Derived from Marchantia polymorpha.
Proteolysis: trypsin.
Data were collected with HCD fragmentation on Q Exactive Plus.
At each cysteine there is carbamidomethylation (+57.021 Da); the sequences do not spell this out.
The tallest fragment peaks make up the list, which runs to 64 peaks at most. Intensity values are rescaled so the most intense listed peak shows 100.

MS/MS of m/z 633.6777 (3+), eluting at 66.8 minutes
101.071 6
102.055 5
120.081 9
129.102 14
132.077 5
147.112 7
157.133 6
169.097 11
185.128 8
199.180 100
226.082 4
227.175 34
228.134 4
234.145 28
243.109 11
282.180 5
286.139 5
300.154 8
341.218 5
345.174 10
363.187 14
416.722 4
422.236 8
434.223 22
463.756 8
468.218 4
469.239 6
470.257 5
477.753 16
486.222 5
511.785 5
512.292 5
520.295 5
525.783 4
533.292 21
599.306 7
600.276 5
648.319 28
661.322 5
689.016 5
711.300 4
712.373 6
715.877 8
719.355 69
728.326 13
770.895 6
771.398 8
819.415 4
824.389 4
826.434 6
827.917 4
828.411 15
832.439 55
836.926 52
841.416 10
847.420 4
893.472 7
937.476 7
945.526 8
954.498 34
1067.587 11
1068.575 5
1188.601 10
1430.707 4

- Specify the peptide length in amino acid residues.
  17 residues.

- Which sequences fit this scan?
  LINQNKDQILADVAESK
Reliability: 0.99

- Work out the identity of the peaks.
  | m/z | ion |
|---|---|
| 199.180 | a2 |
| 719.355 | y7 |
| 832.439 | y8 |
| 836.926 | y15++ |
| 954.498 | b8 |
| 227.175 | b2 |
| 648.319 | y6 |
| 234.145 | y2 |
| 434.223 | y4 |
| 533.292 | y5 |
| 477.753 | b8++ |
| 828.411 | y15-NH3++ |
| 129.102 | y1-H2O |
| 363.187 | y3 |
| 243.109 | internal NQ |
| 1067.587 | b9 |
| 1188.601 | y11 |
| 345.174 | y3-H2O |
| 715.877 | y13++ |
| 771.398 | y14-NH3++ |
| 300.154 | internal LAD |
| 945.526 | y9 |
| 185.128 | internal LA |
| 937.476 | b8-NH3 |
| 893.472 | y16++ |
| 147.112 | y1 |
| 770.895 | y14-H2O++ |
| 157.133 | internal LA-CO |
| 101.071 | imm(Q) |
| 469.239 | b8-NH3++ |
| 826.434 | b7 |
| 286.139 | internal ADV |
| 341.218 | b3 |
| 470.257 | internal DQIL |
| 102.055 | imm(E) |
| 228.134 | internal IN |
| 525.783 | b9-NH3++ |
| 416.722 | y8++ |
| 827.917 | y15-H2O++ |

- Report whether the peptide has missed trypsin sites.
  Number missed: 1, directly after K6.

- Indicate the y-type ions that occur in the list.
  y1, y2, y3, y4, y5, y6, y7, y8, y9, y11, y13, y15 and y16.